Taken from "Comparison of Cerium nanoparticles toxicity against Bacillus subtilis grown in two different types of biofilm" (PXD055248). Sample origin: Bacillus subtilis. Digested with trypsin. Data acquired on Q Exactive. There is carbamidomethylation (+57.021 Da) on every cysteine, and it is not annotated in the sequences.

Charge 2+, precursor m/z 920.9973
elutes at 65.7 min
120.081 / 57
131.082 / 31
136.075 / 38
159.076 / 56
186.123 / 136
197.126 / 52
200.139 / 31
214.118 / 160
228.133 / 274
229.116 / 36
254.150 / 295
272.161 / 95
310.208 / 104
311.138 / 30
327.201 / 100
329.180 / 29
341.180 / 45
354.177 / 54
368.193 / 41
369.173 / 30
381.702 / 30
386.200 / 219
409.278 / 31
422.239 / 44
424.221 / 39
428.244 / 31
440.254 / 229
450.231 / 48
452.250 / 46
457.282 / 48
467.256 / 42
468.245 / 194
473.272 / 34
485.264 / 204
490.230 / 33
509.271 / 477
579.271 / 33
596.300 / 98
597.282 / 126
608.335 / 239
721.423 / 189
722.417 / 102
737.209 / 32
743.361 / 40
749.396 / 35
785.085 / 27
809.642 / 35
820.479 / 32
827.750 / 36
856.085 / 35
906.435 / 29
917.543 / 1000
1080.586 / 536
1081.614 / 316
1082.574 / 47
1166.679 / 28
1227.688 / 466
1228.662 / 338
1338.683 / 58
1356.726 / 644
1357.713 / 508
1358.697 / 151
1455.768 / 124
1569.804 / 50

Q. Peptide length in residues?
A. 17 residues.

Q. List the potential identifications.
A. GTLNVEFYPVLVGSAFK
How sure: 0.99

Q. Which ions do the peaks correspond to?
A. 120.081 imm. F, 131.082 a2, 136.075 imm. Y, 159.076 b2, 186.123 int. NV-CO, 197.126 int. PV, 200.139 int. LN-CO, 214.118 int. NV, 228.133 int. LN, 229.116 int. VE, 254.150 b3-H2O, 272.161 b3, 311.138 int. FY, 327.201 int. LNV, 329.180 int. TLN, 368.193 b4-H2O, 369.173 b4-NH3, 386.200 b4, 409.278 int. PVLV, 452.250 y4, 467.256 b5-H2O, 468.245 b5-NH3, 473.272 int. YPVL, 485.264 b5, 490.230 int. NVEF, 509.271 y5, 596.300 b6-H2O, 597.282 b6-NH3, 608.335 y6, 721.423 y7, 743.361 b7-H2O, 820.479 y8, 906.435 b8-H2O, 917.543 y9, 1227.688 y11, 1338.683 y12-H2O, 1356.726 y12, 1455.768 y13, 1569.804 y14

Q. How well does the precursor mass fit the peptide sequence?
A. Against the calculated m/z of 920.9958, the error is +1.6 ppm.